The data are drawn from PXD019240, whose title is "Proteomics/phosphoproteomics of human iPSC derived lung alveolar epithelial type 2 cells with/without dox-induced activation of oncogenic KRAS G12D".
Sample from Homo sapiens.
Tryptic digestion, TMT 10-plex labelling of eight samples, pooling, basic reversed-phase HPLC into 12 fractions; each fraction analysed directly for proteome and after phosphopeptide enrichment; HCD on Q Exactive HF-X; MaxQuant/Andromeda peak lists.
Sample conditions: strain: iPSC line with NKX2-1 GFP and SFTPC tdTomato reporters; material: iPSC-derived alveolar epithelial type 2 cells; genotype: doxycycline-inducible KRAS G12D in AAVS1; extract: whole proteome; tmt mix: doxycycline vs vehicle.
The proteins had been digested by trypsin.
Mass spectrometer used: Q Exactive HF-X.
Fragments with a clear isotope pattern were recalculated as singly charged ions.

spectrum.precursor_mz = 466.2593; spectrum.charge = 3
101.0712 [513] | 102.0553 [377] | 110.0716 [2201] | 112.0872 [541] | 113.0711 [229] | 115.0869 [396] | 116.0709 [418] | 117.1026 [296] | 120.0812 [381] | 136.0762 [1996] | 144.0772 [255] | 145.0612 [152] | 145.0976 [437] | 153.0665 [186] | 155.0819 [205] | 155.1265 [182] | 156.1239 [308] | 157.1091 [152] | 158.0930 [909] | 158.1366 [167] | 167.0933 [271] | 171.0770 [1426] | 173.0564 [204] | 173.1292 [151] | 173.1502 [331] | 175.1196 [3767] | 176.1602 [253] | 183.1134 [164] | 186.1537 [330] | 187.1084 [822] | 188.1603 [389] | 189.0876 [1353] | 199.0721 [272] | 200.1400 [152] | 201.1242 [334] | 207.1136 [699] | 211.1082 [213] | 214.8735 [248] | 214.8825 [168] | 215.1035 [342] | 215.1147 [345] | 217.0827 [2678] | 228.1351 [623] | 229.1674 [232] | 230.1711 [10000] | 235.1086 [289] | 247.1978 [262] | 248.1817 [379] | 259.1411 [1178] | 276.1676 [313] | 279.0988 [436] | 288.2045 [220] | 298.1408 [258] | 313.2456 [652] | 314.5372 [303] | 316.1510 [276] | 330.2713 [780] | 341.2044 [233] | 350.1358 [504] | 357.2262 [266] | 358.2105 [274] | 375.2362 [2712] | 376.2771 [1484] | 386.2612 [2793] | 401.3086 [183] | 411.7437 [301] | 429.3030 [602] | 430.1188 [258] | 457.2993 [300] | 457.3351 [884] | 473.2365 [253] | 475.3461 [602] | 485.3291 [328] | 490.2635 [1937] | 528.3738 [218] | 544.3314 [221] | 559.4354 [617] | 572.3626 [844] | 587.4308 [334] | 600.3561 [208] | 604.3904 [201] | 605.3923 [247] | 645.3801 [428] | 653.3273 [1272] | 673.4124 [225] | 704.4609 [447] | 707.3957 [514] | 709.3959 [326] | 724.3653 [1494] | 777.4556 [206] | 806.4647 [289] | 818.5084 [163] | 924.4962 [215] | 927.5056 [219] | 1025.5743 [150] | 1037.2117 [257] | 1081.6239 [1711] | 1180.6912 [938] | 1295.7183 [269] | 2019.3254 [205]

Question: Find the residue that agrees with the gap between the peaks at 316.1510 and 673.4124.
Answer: A difference of 357.2614 is observed; it matches lysine (K) with a TMT 6/10/11-plex tag, residue mass 357.2579.

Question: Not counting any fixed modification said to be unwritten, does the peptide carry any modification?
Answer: Yes. Modification list: a TMT 6/10/11-plex tag on K4.

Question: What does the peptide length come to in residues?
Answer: 10 amino acid residues.

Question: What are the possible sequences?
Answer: TDVK(+229.16)AYDVTR
Confidence in the match: very high

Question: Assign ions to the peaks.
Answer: 230.1711 whole tag, 175.1196 y(1), 375.2362 y(3), 217.0827 b(2), 136.0762 immonium Y, 490.2635 y(4), 1081.6239 y(7), 724.3653 y(6), 189.0876 a(2), 653.3273 y(5), 259.1411 y(2)-17, 1180.6912 y(8), 158.0930 y(1)-17, 572.3626 internal DVK(+229.16), 112.0872 immonium R-17, 707.3957 internal K(+229.16)AYD, 350.1358 internal AYD, 276.1676 y(2), 316.1510 b(3), 358.2105 y(3)-17, 199.0721 b(2)-18, 1295.7183 y(9), 357.2262 y(3)-18, 298.1408 b(3)-18, 473.2365 y(4)-17, 673.4124 b(4), 528.3738 internal VK(+229.16)A, 157.1091 y(1)-18